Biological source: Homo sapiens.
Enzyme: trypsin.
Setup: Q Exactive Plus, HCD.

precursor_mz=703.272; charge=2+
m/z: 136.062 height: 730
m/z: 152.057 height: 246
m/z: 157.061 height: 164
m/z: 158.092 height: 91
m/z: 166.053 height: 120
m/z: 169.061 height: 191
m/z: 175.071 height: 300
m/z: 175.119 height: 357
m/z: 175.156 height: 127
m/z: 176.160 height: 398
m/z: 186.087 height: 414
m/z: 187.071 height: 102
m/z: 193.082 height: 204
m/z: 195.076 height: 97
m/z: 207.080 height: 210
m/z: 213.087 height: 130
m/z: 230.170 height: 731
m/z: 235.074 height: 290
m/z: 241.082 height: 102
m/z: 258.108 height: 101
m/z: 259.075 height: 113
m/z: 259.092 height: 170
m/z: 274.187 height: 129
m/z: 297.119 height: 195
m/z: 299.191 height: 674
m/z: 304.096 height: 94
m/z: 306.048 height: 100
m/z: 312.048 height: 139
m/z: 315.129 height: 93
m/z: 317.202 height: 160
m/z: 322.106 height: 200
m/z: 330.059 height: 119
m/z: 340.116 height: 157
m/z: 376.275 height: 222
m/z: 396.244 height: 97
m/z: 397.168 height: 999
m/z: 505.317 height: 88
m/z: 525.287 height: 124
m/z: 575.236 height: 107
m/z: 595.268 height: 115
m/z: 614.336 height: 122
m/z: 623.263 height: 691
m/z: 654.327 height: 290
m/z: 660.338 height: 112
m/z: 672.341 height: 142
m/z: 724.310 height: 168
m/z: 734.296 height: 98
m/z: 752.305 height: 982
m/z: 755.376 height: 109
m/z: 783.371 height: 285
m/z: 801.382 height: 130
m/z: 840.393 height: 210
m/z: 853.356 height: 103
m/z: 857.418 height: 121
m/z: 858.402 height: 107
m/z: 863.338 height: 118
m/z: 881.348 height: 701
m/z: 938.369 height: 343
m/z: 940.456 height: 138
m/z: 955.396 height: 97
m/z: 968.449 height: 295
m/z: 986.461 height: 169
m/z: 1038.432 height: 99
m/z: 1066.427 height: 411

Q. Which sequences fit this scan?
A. [TMT6plex]-S[Phospho]PEEEGQM[Oxidation]SS [secure, 99%]

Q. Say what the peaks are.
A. 193.082 y2, 340.116 y3, 397.168 b1, 623.263 b3, 752.305 b4, 881.348 b5, 938.369 b6, 1066.427 b7, 175.071 y2-H2O, 322.106 y3-H2O, 396.244 b2-H3PO4, 525.287 b3-H3PO4, 654.327 b4-H3PO4, 734.296 b4-H2O, 783.371 b5-H3PO4, 863.338 b5-H2O, 840.393 b6-H3PO4, 968.449 b7-H3PO4, 595.268 a3, 724.310 a4, 853.356 a5, 1038.432 a7, 158.092 internal GQ-CO, 169.061 internal EG-H2O, 186.087 internal GQ, 187.071 internal EG, 207.080 internal M[Oxidation]S-CO, 235.074 internal M[Oxidation]S, 241.082 internal EE-H2O, 259.092 internal EE, 297.119 internal EGQ-H2O, 315.129 internal EGQ, 230.170 intact tag

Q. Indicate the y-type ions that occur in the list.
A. y2 and y3.

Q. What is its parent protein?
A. Serine/arginine-rich splicing factor 8 (SRSF8, Q9BRL6), residues 273 to 282.